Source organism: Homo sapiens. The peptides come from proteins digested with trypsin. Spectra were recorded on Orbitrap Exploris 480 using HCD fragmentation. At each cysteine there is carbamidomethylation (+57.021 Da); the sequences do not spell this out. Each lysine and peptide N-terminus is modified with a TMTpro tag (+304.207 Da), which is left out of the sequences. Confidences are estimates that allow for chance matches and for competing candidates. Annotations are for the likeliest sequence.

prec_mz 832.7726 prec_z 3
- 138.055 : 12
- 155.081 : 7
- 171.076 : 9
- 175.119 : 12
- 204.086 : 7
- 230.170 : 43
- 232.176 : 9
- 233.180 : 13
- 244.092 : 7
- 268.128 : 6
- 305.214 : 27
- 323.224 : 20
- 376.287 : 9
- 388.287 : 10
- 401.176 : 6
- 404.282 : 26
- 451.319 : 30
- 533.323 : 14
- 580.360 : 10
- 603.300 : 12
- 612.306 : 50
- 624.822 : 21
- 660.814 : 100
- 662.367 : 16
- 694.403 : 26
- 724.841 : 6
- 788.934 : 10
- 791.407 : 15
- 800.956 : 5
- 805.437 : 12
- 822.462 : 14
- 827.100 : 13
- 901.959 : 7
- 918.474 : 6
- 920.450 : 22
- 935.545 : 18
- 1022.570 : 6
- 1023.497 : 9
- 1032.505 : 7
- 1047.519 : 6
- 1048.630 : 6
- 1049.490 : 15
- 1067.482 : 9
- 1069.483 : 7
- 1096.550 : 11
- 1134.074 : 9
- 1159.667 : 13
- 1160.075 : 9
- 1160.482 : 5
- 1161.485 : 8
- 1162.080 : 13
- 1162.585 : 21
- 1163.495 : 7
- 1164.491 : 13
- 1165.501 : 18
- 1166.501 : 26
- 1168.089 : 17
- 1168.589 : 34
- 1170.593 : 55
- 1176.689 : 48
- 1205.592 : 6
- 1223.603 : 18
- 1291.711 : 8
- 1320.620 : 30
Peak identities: internal-N[Deamidated]Q = 244.09, intact tag = 305.21, a1 = 376.29, internal-ERN[Deamidated] = 401.18, b1 = 404.28, y1 = 451.32, b2 = 533.32, y2 = 580.36, b7²⁺ = 603.30, b8²⁺ = 660.81, b3 = 662.37, y3 = 694.40, b9²⁺ = 724.84, y10²⁺ = 788.93, b4 = 791.41, y4-NH3 = 805.44, y4 = 822.46, p-NH3³⁺ = 827.10, b12²⁺ = 901.96, b5 = 920.45, y5 = 935.55, b14²⁺ = 1023.50, y6 = 1048.63, b6 = 1049.49, y7-NH3 = 1159.67, y7 = 1176.69, b7 = 1205.59, y8 = 1291.71, b8 = 1320.62
First choice: VEEEEERN[Deamidated]QILQNEK, 99%
Elemental formula: C93[13C]14H176N24[15N]4O39; Precursor error: -1.6 ppm; Intensity explained: 50%; Cleavages seen: 14 of 14; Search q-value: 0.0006; Measured neutral mass: 2495.296 Da; Stretches of unproven order: none